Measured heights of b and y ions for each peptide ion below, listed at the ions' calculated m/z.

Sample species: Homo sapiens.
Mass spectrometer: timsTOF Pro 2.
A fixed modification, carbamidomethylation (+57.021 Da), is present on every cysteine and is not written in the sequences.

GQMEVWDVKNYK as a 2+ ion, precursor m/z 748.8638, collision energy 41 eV
317.13:27 <b(3)>
424.22:10 <y(3)>
446.17:100 <b(4)>
545.24:30 <b(5)>
552.31:22 <y(4)>
651.38:29 <y(5)>
731.32:31 <b(6)>
766.41:61 <y(6)>
952.49:30 <y(7)>
1051.56:82 <y(8)>
1180.60:45 <y(9)>
1187.55:18 <b(10)>
1311.64:29 <y(10)>

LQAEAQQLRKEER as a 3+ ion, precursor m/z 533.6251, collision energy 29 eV
242.15:12 <b(2)>
304.16:7 <y(2)>
415.75:10 <y(6)++>
442.23:7 <b(4)>
479.78:10 <y(7)++>
543.80:16 <y(8)++>
561.30:6 <y(4)>
579.32:23 <y(9)++>
641.33:5 <b(6)>
643.84:32 <y(10)++>
648.36:10 <b(11)++>
679.36:100 <y(11)++>
717.40:10 <y(5)>
743.39:10 <y(12)++>
1086.60:3 <y(8)>

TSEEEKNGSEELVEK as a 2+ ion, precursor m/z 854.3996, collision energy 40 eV
318.13:100 <b(3)>
447.17:35 <b(4)>
576.21:24 <b(5)>
704.31:28 <b(6)>
818.35:23 <b(7)>
890.45:37 <y(8)>
962.41:21 <b(9)>
1004.49:8 <y(9)>

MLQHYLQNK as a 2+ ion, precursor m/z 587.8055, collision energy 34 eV
261.16:100 <y(2)>
373.19:63 <b(3)>
510.25:65 <b(4)>
673.31:75 <b(5)>
802.42:28 <y(6)>
930.48:83 <y(7)>

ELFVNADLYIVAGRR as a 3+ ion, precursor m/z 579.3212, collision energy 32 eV
243.13:42 <b(2)>
390.20:35 <b(3)>
459.28:37 <y(4)>
474.29:42 <y(8)++>
531.81:46 <y(9)++>
558.35:34 <y(5)>
567.32:32 <y(10)++>
603.31:45 <b(5)>
624.35:76 <y(11)++>
671.43:20 <y(6)>
673.88:100 <y(12)++>
674.35:44 <b(6)>
747.41:77 <y(13)++>
789.38:29 <b(7)>
803.96:32 <y(14)++>
834.49:20 <y(7)>
1133.64:16 <y(10)>
1247.69:35 <y(11)>

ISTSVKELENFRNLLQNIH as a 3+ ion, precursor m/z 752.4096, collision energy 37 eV
426.24:100 <y(7)++>
488.27:55 <b(5)>
504.29:77 <y(8)++>
511.26:45 <y(4)>
634.85:67 <y(10)++>
755.91:41 <y(12)++>
816.44:38 <b(14)++>
820.43:66 <y(13)++>
872.98:31 <b(15)++>
884.48:41 <y(14)++>
934.01:61 <y(15)++>
937.01:40 <b(16)++>
994.03:55 <b(17)++>
1050.58:54 <b(18)++>
1071.57:91 <y(18)++>
1268.69:7 <y(10)>

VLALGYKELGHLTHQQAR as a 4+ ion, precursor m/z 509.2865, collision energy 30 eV
246.16:71 <y(2)>
427.24:90 <y(7)++>
495.77:17 <y(8)++>
502.27:52 <y(4)>
524.28:88 <y(9)++>
580.82:100 <y(10)++>
591.34:45 <b(11)++>
639.33:70 <y(5)>
645.34:72 <y(11)++>
709.39:91 <y(12)++>
740.38:67 <y(6)>
819.43:84 <y(14)++>
853.46:62 <y(7)>
874.50:16 <b(8)>
875.97:58 <y(15)++>
968.03:8 <y(17)++>
987.59:55 <b(9)>
990.52:30 <y(8)>
1047.54:44 <y(9)>
1160.63:37 <y(10)>
1289.67:23 <y(11)>

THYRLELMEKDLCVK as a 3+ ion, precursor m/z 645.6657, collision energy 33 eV
402.18:77 <b(3)>
406.21:65 <y(3)>
457.25:82 <b(7)++>
511.75:65 <y(8)++>
519.30:34 <y(4)>
558.28:52 <b(4)>
568.30:72 <y(9)++>
587.29:79 <b(9)++>
634.32:42 <y(5)>
708.85:64 <b(11)++>
762.42:52 <y(6)>
767.41:92 <y(12)++>
800.40:52 <b(6)>
845.41:48 <b(13)++>
848.94:93 <y(13)++>
891.46:83 <y(7)>
894.94:52 <b(14)++>
913.49:39 <b(7)>
1022.50:100 <y(8)>
1044.53:63 <b(8)>
1135.58:39 <y(9)>
1173.57:35 <b(9)>

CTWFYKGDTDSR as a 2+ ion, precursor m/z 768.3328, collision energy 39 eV
262.09:58 <b(2)>
262.15:67 <y(2)>
448.16:51 <b(3)>
478.23:47 <y(4)>
593.25:31 <y(5)>
595.23:39 <b(4)>
650.27:100 <y(6)>
758.30:32 <b(5)>
778.37:82 <y(7)>
941.43:65 <y(8)>
1058.44:80 <b(8)>
1088.50:41 <y(9)>
1274.51:35 <b(10)>
1274.58:45 <y(10)>
1375.63:16 <y(11)>